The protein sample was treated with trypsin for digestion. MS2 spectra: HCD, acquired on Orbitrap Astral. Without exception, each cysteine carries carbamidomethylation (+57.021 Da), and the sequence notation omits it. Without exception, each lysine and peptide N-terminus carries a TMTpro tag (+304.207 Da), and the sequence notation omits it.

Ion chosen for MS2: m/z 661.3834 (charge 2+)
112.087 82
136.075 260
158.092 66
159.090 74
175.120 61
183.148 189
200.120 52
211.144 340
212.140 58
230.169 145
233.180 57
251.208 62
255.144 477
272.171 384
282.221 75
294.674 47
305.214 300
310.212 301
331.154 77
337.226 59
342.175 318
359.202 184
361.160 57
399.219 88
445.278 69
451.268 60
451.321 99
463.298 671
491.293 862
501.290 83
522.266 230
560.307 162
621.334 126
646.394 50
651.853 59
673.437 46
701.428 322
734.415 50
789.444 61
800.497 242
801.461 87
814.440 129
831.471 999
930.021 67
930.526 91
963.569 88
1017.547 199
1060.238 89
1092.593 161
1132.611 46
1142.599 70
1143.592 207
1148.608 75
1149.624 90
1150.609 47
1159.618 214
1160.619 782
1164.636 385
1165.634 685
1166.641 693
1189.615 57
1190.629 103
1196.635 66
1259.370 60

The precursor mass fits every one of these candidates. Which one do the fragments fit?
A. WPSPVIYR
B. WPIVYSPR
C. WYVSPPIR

The answer is B. Matching the b and y ions to the spectrum gives 5 for A, 11 for B and 3 for C.

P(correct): 0.99
What each peak is: y7 (831.471) | b1 (491.293) | a1 (463.298) | y2-17 (255.144) | y2 (272.171) | internal PI (211.144) | b3 (701.428) | y3-17 (342.175) | internal PIV (310.212) | cleaved tag (305.214) | immonium Y (136.075) | b4 (800.497) | y4 (522.266) | internal PI-28 (183.148) | y3 (359.202) | internal PIVYS (560.307) | y7-17 (814.440) | y5 (621.334) | b5 (963.569) | immonium R-17 (112.087) | immonium W (159.090) | y1-17 (158.092) | y1 (175.120) | y6 (734.415) | a3 (673.437)